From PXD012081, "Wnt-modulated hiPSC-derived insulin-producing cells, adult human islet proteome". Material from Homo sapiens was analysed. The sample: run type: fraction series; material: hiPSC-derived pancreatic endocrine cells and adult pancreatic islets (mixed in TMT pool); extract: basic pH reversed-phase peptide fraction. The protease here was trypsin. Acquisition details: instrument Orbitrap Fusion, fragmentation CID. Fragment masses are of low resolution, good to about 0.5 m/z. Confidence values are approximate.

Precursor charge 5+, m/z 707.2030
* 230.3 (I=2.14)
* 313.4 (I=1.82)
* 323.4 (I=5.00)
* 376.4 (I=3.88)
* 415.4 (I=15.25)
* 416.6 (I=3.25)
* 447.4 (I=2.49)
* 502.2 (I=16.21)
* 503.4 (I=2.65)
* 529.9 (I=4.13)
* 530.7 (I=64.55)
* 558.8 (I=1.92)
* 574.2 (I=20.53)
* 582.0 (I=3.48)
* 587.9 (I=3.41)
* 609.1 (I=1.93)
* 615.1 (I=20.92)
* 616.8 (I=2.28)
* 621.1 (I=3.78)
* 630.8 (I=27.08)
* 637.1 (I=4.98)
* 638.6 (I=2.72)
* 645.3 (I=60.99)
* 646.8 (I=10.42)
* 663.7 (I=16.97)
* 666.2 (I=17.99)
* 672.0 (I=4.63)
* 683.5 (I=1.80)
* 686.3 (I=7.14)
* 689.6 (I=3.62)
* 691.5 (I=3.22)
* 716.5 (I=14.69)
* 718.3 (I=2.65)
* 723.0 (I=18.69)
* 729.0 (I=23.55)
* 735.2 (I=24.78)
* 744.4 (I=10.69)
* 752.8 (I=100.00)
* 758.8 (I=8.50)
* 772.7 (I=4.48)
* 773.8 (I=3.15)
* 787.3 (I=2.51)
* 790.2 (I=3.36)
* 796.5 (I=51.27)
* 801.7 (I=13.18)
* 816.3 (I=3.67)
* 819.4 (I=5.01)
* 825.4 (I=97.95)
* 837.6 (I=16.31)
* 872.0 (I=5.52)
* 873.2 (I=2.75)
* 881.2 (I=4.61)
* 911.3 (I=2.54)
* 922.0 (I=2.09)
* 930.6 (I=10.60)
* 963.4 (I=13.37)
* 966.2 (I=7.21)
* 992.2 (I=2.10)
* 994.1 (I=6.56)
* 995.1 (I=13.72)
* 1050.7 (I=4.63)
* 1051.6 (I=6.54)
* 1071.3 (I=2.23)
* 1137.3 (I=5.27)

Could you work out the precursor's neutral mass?
3530.979 Da, where the mass equals 5 times (m/z − 1.00728).

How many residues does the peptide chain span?
Residue count: 27.

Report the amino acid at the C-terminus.
Lysine, written K.

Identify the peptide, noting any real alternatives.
{"(tmt)-TK(tmt)PQDMISAGGESVAGITAISGK(tmt)PGDK(tmt)": "near certain, 99%"}

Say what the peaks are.
y1 +K(tmt) at 376.4 | y4 +PGD at 645.3 | y5^2 +K(tmt) at 502.2 | y6^2 +G at 530.7 | y7^2 +S at 574.2 | y8^2 +I at 630.8 | y9^2 +A at 666.2 | y12^2 +GIT at 801.7 | y16^3 at 663.7 | b10^2 at 744.4 | b13^2 +GES at 881.2 | b15^2 +VA at 966.2 | b19^2 at 1137.3 | b23^3 at 963.4

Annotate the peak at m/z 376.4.
Assignment for m/z 376.4: y1, i.e. the last residue (K), charge 1+.